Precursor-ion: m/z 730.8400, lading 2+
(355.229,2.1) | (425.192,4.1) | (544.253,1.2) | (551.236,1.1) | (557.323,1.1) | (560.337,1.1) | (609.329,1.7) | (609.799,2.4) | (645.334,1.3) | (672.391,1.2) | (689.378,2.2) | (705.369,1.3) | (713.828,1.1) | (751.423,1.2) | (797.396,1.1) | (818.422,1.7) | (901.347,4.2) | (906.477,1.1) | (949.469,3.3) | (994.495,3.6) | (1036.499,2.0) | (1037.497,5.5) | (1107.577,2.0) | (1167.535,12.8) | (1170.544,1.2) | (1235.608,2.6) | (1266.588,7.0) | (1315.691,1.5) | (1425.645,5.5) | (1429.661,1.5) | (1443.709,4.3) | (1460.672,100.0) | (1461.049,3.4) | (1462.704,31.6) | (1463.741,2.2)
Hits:
  GHVMSMEELSNVK: 0.99
PTMs: none | Precursor error: -9.9 ppm | Explained intensity: 63% | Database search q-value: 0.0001 | From protein: GTP cyclohydrolase II (PDIGIT_LOCUS6365, A0A9W4UE33) | Position in protein: 497-509 | Species: Periconia digitata | Measured neutral mass: 1459.665 Da
What each peak is: y5 = 560.34, y6 = 689.38, y7 = 818.42, y8 = 949.47, y9 = 1036.50, y10 = 1167.54, y11 = 1266.59, b4 = 425.19, b8 = 901.35, b10²⁺ = 551.24, prec = 1460.67

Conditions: Organism of origin: Periconia digitata. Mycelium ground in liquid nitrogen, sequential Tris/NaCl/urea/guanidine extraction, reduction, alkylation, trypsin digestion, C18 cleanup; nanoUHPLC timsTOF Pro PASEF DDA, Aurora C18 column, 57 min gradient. The sample: strain: Y3 (CNCM I-4278); material: mycelium. The proteins had been digested by trypsin. Note that the instrument was timsTOF Pro.